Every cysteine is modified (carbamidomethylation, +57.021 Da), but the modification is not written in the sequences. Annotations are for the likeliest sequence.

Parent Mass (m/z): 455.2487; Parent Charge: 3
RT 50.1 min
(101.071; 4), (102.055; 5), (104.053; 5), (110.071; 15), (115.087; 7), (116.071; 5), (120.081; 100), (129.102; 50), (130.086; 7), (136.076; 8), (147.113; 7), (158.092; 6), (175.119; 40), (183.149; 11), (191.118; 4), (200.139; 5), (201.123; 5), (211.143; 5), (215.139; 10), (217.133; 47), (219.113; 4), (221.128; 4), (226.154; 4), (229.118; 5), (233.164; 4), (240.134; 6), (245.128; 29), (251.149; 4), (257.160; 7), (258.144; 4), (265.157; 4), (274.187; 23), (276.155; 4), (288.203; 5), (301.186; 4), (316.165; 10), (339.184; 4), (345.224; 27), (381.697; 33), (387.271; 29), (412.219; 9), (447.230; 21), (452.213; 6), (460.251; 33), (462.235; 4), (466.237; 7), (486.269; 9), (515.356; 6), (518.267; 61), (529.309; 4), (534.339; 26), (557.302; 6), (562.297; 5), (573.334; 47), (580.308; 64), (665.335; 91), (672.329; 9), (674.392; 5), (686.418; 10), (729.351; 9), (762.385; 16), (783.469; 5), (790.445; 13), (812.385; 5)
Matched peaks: y1 +R = 175.119, y2 +V = 274.187, y3 +L = 387.271, y4 +F = 534.339, b4 = 486.269, b5 +A = 557.302, b6 +D = 672.329, b7 +G = 729.351, y1-NH3 = 158.092, y2-NH3 = 257.160, y6-H2O = 674.392, b8-H2O = 812.385, a5 = 529.309, imm(F) = 120.081
Interpretation: LRDTADGTFLVR, probability 99%
Formula: C59H98N18O19 | Precursor mass error: -0.9 ppm
Probable second peptide in the scan: FPFAANSR, charge 2, m/z 455.23; its peaks: b2 = 245.128, y4 = 447.230, y5 = 518.267, y6 = 665.335, y7 = 762.385

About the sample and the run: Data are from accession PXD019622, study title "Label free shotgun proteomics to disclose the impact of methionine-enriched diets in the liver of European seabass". Taxon: Dicentrarchus labrax. Digest: trypsin. Instrument for these spectra: Q Exactive.